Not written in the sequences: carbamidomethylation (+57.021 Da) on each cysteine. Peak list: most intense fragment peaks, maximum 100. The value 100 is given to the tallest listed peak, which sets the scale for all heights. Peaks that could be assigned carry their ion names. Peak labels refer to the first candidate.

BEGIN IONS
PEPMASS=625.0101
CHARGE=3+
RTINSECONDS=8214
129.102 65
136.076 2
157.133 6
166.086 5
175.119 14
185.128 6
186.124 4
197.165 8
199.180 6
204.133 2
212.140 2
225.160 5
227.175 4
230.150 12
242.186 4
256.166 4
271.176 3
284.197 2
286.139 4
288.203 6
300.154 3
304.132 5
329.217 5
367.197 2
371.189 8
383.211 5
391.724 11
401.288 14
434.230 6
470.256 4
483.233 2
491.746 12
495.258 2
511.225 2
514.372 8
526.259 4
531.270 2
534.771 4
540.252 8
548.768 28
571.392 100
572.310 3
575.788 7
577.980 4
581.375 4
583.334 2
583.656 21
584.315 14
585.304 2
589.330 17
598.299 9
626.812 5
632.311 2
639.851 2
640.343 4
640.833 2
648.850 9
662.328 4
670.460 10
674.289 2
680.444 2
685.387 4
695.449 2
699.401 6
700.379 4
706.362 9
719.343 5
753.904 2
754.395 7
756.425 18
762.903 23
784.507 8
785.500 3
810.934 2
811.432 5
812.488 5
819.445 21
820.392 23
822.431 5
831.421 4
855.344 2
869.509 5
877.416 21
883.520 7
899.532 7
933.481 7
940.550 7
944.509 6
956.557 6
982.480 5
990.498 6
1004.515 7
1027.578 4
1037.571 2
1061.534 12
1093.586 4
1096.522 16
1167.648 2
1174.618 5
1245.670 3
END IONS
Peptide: not identified

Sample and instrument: Enzyme used for proteolysis: trypsin. Instrument: Q Exactive, HCD.